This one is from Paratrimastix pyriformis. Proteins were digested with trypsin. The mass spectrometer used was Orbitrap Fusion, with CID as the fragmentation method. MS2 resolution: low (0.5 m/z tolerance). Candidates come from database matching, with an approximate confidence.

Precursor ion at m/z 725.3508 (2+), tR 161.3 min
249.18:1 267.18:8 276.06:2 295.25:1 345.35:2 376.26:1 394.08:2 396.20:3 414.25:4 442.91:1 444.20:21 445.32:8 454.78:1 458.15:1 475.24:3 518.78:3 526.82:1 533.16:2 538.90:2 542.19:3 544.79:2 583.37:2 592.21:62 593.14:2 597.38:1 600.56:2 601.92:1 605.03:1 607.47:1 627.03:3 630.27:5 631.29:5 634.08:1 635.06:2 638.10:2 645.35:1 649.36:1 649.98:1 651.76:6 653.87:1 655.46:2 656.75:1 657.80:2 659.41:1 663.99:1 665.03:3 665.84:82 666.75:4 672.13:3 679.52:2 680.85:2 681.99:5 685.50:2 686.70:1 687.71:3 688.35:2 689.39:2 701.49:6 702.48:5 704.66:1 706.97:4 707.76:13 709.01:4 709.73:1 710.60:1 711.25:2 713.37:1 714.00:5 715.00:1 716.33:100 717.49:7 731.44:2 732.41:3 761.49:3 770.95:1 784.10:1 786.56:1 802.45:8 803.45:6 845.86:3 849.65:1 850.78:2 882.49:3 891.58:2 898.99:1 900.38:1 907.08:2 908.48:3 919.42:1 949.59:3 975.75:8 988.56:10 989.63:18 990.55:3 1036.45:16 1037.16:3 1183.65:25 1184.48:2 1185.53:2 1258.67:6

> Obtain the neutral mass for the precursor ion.
With 1.00728 as the proton mass, (m/z − 1.00728) × 2 = 1448.687 Da.

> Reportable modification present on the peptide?
Yes. Mods: a TMT 6/10/11-plex tag on the N-terminus.

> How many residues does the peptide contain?
Residues: 10.

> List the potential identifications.
[+229.1629]-MVADDFQFFT - near certain

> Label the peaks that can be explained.
267.18 is y2, 414.25 is y3, 542.19 is y4, 761.49 is b5, 908.48 is b6, 1036.45 is b7, 1183.65 is b8, 396.20 is y3-H2O, 716.33 is parent-H2O++, 1184.48 is b8 M+1

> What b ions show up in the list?
b5, b6, b7 and b8.